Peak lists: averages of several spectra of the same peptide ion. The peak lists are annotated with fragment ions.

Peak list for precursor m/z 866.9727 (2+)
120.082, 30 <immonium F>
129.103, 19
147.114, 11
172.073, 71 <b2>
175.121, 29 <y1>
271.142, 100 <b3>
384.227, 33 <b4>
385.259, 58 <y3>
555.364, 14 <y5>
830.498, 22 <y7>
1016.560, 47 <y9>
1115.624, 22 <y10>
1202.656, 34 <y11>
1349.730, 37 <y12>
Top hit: (cam)-GGVIFSVADQFGIPIR [0.99]
PTMs: carbamidomethylation on the N-terminus
Formula: C80H125N21O22
Theoretical neutral mass: 1731.9308 Da
Bond coverage: 10 of 15

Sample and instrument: Organism: Escherichia coli. The spectra were recorded with HCD fragmentation.